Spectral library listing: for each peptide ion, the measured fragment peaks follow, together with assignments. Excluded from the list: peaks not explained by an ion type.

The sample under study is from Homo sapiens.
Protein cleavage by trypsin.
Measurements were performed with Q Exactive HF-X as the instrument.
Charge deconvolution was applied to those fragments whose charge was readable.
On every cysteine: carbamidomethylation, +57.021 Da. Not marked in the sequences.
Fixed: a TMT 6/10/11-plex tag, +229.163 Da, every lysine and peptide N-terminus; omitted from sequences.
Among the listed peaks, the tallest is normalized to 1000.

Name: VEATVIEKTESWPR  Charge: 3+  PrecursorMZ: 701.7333
102.06 (78) "Imm-E"
158.09 (44) "y(1)-NH3"
159.09 (298) "Imm-W"
175.12 (171) "y(1)"
230.17 (1000) "cleaved tag"
255.15 (208) "y(2)-NH3"
272.17 (125) "y(2)"
301.24 (140) "a(1)"
329.24 (194) "b(1)"
430.29 (43) "a(2)"
458.28 (139) "b(2)"
545.28 (137) "y(4)"
630.37 (146) "b(4)"
729.44 (112) "b(5)"
775.38 (43) "y(6)"
842.52 (51) "b(6)"
1132.63 (80) "y(7)"
1261.68 (45) "y(8)"
1328.83 (48) "b(8)"
1374.76 (87) "y(9)"
1473.83 (53) "y(10)"
1617.95 (71) "a(11)"
1628.93 (54) "b(11)-NH3"
1645.94 (158) "b(11)"
Assignment confidence: 99%

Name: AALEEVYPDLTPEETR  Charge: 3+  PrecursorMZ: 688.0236
102.06 (211) "Imm-E"
136.08 (1000) "Imm-Y"
158.09 (60) "y(1)-NH3"
175.12 (231) "y(1)"
230.17 (1000) "cleaved tag"
276.17 (204) "y(2)"
301.21 (100) "b(1)"
326.17 (127) "int PDL"
356.15 (82) "int PEE"
372.25 (176) "b(2)"
405.21 (59) "y(3)"
427.22 (58) "int PDLT"
485.33 (199) "b(3)"
614.28 (66) "y(5)-NH3"
614.37 (369) "b(4)"
631.31 (348) "y(5)"
715.42 (183) "a(5)"
732.36 (107) "y(6)"
743.42 (898) "b(5)"
814.49 (78) "a(6)"
842.48 (270) "b(6)"
845.44 (207) "y(7)"
1057.52 (272) "y(9)"
Assignment confidence: 99%

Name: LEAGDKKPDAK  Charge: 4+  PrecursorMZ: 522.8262
230.17 (1000) "cleaved tag"
315.26 (89) "a(1)"
343.26 (127) "b(1)"
376.28 (141) "y(1)"
447.31 (592) "y(2)"
472.30 (107) "b(2)"
543.33 (53) "b(3)"
562.34 (40) "y(3)"
659.39 (302) "y(4)"
715.38 (279) "b(5)"
927.60 (44) "int DKKP"
1016.66 (75) "y(5)"
1072.64 (38) "b(6)"
1373.91 (376) "y(6)"
1401.91 (78) "a(7)"
1429.90 (82) "b(7)"
1641.98 (645) "b(9)"
1746.04 (118) "y(10)"
Assignment confidence: 99%